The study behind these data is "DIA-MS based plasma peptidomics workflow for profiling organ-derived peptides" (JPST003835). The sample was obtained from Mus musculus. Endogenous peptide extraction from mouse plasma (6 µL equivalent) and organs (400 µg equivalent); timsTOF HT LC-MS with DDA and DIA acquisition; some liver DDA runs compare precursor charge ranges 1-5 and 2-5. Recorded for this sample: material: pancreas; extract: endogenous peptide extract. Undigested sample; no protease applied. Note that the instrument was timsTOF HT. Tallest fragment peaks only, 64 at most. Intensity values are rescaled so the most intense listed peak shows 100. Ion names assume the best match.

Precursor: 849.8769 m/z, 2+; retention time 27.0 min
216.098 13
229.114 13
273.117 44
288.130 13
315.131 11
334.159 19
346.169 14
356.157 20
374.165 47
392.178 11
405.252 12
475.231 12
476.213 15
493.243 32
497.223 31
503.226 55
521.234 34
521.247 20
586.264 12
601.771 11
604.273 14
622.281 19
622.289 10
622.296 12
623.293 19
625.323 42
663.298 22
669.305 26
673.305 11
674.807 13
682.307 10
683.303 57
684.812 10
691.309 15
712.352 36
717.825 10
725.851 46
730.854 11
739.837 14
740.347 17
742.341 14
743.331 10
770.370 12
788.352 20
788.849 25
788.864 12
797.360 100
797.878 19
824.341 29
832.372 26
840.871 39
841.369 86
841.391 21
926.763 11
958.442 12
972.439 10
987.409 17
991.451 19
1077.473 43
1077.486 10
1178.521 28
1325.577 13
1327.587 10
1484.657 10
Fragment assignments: 334.159 is y3, 497.223 is y4, 625.323 is y5, 712.352 is y6, 1077.473 is y9, 1178.521 is y10, 1325.577 is y11, 663.298 is y11++, 742.341 is y13++, 216.098 is b2, 273.117 is b3, 374.165 is b4, 521.234 is b5, 622.281 is b6, 824.341 is b8, 987.409 is b9, 601.771 is b11++, 683.303 is b12++, 739.837 is b13++, 797.360 is b14++, 972.439 is y8-H2O, 356.157 is b4-H2O, 503.226 is b5-H2O, 604.273 is b6-H2O, 691.309 is b7-H2O, 788.352 is b14-H2O++, 788.849 is b14-NH3++, 346.169 is a4, 493.243 is a5, 840.871 is prec-H2O++, 841.369 is prec-NH3++, 392.178 is internal YLD, 405.252 is internal KYL
Leading candidate: SQGTFTSDYSKYLDS (confidence 99%)
Modifications: none
Chemical formula: C74H107N17O29
Calculated mass: 1697.7421 Da
Error: -1.7 ppm
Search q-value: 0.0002
Source protein: Pro-glucagon (Gcg, P55095)
Protein positions: 54-68
Protein's organism: Mus musculus
Observed mass: 1697.739 Da
Order not shown by the fragments: S1-Q2, S7-D8